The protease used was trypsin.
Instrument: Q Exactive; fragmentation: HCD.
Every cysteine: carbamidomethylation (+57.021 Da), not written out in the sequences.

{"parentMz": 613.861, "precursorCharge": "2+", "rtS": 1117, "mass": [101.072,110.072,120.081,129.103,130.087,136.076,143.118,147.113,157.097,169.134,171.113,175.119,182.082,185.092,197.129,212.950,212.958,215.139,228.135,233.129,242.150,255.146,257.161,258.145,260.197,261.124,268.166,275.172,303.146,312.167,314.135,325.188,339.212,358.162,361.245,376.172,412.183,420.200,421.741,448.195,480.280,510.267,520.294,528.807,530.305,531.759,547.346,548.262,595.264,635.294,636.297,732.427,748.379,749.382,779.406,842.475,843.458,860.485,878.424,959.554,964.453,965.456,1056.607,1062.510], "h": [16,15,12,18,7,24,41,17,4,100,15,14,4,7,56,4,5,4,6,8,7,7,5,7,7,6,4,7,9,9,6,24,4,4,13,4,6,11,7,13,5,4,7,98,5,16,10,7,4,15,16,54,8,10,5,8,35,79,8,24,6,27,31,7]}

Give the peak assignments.
147.113 -> y1+ | 260.197 -> y2+ | 361.245 -> y3+ | 547.346 -> y5+ | 732.427 -> y7+ | 860.485 -> y8+ | 959.554 -> y9+ | 480.280 -> y9++ | 1056.607 -> y10+ | 528.807 -> y10++ | 171.113 -> b2+ | 268.166 -> b3+ | 129.103 -> y1-H2O+ | 130.087 -> y1-NH3+ | 842.475 -> y8-H2O+ | 843.458 -> y8-NH3+ | 421.741 -> y8-H2O++ | 520.294 -> y10-NH3++ | 143.118 -> a2+ | 169.134 -> internal VP-CO | 197.129 -> internal VP | 215.139 -> internal TL | 228.135 -> internal VQ | 325.188 -> internal PVQ | 510.267 -> internal PVQGQ | 101.072 -> Q immonium

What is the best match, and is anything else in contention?
1. AVPVQGQSVTLK (prob. 0.99)